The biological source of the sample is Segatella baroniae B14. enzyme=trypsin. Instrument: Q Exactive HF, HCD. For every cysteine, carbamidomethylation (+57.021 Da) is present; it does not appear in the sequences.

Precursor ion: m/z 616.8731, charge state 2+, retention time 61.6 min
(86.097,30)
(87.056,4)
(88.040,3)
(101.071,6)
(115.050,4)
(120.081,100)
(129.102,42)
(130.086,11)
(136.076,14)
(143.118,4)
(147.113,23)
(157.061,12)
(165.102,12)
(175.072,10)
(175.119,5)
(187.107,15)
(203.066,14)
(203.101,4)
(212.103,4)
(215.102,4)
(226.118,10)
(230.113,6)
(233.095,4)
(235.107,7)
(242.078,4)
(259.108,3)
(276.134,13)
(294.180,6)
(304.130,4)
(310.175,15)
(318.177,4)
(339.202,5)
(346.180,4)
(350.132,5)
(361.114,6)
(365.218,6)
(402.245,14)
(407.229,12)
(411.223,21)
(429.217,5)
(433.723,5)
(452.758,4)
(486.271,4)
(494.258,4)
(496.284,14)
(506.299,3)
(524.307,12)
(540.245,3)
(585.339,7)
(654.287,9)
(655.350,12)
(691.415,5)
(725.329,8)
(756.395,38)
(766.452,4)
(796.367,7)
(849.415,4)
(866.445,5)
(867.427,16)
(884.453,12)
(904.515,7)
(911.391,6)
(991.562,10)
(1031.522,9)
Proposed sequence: KIPQIFVPYK (0.99)
Formula: C62H97N13O13 | Theoretical neutral mass: 1231.7329 Da | Mass error: -1.0 ppm | Cleavages seen: 6 of 9 | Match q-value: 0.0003 | Taxon: Segatella baroniae
Annotation: 86.097 L/I immonium; 101.071 Q immonium; 120.081 F immonium; 129.102 y1-H2O; 130.086 y1-NH3; 136.076 Y immonium; 147.113 y1; 310.175 y2; 339.202 int(IPQ); 407.229 y3; 486.271 int(PQIF); 496.284 y8 2+; 506.299 y4; 585.339 int(PQIFV); 766.452 y6; 991.562 y8
Probable co-eluting peptide: SDFQTMLTYK, 2+, precursor 617.29. Ions: 203.066 b2; 411.223 y3; 524.307 y4; 655.350 y5; 756.395 y6; 884.453 y7; 1031.522 y8